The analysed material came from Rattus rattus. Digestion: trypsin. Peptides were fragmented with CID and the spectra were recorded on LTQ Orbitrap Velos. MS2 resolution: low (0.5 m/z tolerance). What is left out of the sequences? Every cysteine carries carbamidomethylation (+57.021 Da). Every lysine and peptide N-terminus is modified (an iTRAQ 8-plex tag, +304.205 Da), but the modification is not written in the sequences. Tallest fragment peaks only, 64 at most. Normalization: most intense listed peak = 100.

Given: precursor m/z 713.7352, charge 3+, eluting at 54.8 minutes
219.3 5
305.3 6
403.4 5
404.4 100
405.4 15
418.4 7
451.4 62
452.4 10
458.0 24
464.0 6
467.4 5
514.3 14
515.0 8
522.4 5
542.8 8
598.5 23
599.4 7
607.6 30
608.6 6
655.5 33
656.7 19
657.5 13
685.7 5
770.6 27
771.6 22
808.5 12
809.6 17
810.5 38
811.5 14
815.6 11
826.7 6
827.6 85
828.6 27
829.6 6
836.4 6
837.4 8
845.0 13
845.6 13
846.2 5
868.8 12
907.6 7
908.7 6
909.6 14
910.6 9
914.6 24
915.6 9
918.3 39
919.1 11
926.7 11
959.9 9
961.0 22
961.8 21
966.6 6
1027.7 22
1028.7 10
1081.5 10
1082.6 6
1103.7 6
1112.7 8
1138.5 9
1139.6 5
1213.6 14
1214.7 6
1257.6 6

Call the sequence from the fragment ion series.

The precursor at m/z 713.7352, charge 3+, has a neutral mass of 2138.184 Da.

The y ions, taken from the C-terminus, build up from water plus a proton (19.018):
y1 451.4: +432.4 = K(+304.21)
y2 598.5: +147.1 = F
y3 655.5: +57.0 = G
y4 770.6: +115.1 = D
y5 827.6: +57.0 = G
y6 926.7: +99.1 = V
y ion 1112.7: +186.0 = perhaps W, or A + D, or E + G, or S + V (order unknown)
Remainder from the last y ion to MH+: 1026.5 = an open gap

The b series goes from the N-terminus, and its starting value is a proton (1.007):
b1 404.4: +403.4 = V with the terminal +304.21
b ion 815.6: +411.2 = an open gap
b ion 914.6: +99.0 = V
b ion 1027.7: +113.1 = L/I
b ion 1213.6: +185.9 = perhaps W, or A + D, or E + G, or S + V (order unknown)

From these steps alone: V[gap 411.2]VL[gap 185.9]VGDGFK. Read L as L or I.

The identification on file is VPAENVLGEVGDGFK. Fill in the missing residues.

PAEN weighs 411.175, for the gap of 411.2.
GE weighs 186.064, for the gap of 185.9.
The whole peptide comes to 2138.183 Da, against 2138.184 measured.

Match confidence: 0.99
Explained peaks:
404.4,b1
405.4,b1 iso1
451.4,y1
452.4,y1 iso1
458.0,b6++
464.0,y6++
514.3,b7++
542.8,b8++
598.5,y2
599.4,y2 iso1
607.6,b9++
655.5,y3
685.7,b11++
770.6,y4
809.6,y5-H2O
810.5,y5-NH3
811.5,y5-NH3 iso1
815.6,b5
827.6,y5
828.6,y5 iso1
845.0,b14++
868.8,y14++
909.6,y6-NH3
910.6,y6-NH3 iso1
914.6,b6
915.6,b6 iso1
926.7,y6
1027.7,b7
1028.7,b7 iso1
1112.7,y8
1213.6,b9
1214.7,b9 iso1